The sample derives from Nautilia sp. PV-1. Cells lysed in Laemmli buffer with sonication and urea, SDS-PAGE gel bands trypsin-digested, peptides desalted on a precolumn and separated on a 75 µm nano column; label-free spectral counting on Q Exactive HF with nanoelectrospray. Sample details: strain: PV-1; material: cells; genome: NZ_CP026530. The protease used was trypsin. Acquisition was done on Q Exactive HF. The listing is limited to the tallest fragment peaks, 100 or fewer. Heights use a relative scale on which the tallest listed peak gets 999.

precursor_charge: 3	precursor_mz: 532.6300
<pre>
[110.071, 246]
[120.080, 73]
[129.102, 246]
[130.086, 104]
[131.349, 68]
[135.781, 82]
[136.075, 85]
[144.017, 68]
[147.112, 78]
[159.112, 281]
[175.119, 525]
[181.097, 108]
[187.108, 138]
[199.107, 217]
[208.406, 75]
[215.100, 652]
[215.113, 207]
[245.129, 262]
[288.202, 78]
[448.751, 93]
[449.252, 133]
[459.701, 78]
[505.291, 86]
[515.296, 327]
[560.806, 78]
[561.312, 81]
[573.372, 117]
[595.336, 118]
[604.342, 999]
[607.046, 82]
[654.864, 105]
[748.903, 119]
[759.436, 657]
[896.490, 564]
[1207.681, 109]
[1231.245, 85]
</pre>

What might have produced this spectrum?
VSTTPTLHGESVVLR (prob. 0.99)

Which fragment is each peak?
175.12 y1, 288.20 y2, 573.37 y5, 759.44 y7, 896.49 y8, 448.75 y8 2+, 505.29 y9 2+, 1207.68 y11, 604.34 y11 2+, 654.86 y12 2+, 748.90 y14 2+, 187.11 b2, 595.34 y11-H2O 2+, 159.11 a2, 181.10 TP-H2O internal, 199.11 TP internal, 449.25 PTLH internal, 110.07 Imm-H

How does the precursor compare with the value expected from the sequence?
The mass error is +0.2 ppm, as the calculated m/z is 532.6299.

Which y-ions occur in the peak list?
y1, y2, y5, y7, y8, y9, y11, y12 and y14.

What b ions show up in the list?
b2.